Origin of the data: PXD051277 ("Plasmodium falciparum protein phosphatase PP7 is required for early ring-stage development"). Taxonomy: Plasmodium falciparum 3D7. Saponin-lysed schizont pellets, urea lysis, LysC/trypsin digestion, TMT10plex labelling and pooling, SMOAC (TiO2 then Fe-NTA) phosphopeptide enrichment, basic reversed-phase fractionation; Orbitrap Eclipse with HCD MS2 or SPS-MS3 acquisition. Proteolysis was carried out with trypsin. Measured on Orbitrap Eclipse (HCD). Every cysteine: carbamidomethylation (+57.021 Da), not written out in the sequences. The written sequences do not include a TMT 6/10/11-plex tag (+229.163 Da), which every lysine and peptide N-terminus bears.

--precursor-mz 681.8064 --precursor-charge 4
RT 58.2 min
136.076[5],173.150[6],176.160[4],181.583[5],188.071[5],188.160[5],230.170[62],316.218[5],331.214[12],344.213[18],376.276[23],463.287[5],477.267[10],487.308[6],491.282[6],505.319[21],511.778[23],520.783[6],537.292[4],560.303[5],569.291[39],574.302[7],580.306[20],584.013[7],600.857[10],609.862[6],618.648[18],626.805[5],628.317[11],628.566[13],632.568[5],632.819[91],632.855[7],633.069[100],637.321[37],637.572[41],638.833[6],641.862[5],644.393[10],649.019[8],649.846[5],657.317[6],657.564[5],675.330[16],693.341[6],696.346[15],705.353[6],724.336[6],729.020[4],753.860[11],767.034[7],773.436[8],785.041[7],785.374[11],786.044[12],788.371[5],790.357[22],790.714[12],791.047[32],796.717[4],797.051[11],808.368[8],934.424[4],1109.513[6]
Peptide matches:
1. NFS(+79.97)DDEKDDS(+79.97)YEREK, probability 99%
Mods: phosphorylation on S3 and phosphorylation on S10; Elemental formula: C101[13C]12H175N24[15N]3O46P2; Calculated monoisotopic mass: 2723.1973 Da; Source protein: Patatin-like phospholipase, putative (PF3D7_0209100, O96176); Protein's organism: Plasmodium falciparum; Residues the ladder does not order: S3-S10, Y11-E12
Peak annotations:
376.276: y1
505.319: y2
331.214: y3++
477.267: y5++
344.213: b1
491.282: b2
487.308: y2-H2O
644.393: y3-NH3
773.436: y4-NH3
511.778: y6-H3PO4++
569.291: y7-H3PO4++
626.805: y8-H3PO4++
560.303: b3-H3PO4
675.330: b4-H3PO4
790.357: b5-H3PO4
638.833: b7-H3PO4++
696.346: b8-H3PO4++
753.860: b9-H3PO4++
316.218: a1
463.287: a2
657.317: parent-H3PO4++++
136.076: imm. Y
230.170: cleaved tag
657.564: parent-H3PO4++++ M+1